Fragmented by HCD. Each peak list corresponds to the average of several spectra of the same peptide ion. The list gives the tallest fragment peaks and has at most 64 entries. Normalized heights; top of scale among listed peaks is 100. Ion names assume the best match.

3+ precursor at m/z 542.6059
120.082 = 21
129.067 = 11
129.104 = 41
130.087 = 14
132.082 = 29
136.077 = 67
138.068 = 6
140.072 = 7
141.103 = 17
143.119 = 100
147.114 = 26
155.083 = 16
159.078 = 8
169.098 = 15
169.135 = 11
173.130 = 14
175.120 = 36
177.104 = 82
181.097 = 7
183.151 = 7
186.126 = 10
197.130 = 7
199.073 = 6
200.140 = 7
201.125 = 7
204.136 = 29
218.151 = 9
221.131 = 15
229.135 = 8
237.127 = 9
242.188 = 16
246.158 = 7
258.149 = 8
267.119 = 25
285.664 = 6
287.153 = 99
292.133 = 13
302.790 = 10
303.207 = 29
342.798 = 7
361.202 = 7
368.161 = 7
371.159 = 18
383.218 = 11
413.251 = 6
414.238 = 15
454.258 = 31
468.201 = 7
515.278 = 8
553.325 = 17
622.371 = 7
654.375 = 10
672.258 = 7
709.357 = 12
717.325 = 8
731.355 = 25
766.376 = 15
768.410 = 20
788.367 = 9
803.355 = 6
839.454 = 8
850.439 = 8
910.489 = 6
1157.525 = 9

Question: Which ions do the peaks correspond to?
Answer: imm. F = 120.082, y1 = 175.120, y2 = 246.158, y3 = 383.218, y4 = 454.258, y5 = 553.325, y6 = 654.375, y7 = 768.410, y8 = 839.454, y9 = 910.489

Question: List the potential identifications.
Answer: FPAT[Propionyl]ENAANTVAHAR - 99%

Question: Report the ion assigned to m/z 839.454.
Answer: m/z 839.454 = y8; the last 8 residues (ANTVAHAR), charge 1+.